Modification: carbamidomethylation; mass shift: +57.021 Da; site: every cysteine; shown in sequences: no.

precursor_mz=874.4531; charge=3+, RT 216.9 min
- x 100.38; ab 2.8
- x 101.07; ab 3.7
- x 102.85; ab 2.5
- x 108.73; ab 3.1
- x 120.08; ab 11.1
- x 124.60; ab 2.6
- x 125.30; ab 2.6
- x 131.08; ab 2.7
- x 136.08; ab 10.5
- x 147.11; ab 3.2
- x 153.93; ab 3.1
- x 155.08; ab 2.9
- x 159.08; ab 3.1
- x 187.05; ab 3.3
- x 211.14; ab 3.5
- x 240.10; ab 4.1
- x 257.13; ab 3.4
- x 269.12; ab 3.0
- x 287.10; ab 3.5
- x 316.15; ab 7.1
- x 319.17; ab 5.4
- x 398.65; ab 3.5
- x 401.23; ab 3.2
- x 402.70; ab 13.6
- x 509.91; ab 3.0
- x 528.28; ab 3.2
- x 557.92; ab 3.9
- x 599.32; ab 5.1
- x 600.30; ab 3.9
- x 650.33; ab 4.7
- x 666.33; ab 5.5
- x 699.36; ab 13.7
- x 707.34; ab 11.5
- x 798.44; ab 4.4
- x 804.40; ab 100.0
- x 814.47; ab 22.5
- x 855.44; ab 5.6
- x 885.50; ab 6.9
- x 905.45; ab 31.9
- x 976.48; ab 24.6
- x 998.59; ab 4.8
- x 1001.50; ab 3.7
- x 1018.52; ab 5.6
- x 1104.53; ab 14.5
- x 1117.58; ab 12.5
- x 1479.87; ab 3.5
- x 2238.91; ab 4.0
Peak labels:
y3 +SGR 319.17
y6 +PAY 650.33
y7 +G 707.34
y8 +P 804.40
y8++ 402.70
y9 +T 905.45
y10 +A 976.48
y11 +Q 1104.53
b7 699.36
b8 +V 798.44
b9 +G 855.44
b10 +Y 1018.52
b11 +V 1117.58
b10-NH3 1001.50
int GT-CO 131.08
int PG 155.08
int GT 159.08
int DGN 287.10
Imm-Q 101.07
Imm-Y 136.08
Proposed peptide: VDGNSLIVGYVIGTQQATPGPAYSGR as its M+1 isotope
P(correct): 0.90
Next best: none close
Elemental formula: C115H182N32O38; Monoisotopic mass: 2619.3293 Da; Bond coverage: 12 of 25; Source protein: Cell adhesion molecule CEACAM6 (CEACAM6, P40199); Organism: Homo sapiens; Order taken from the database: V1-I7, I12-Q15, P21-Y23, S24-R26

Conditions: Organism of origin: Homo sapiens. Sample conditions: fraction: 05. The peptides result from digestion with trypsin. Fragmentation | HCD.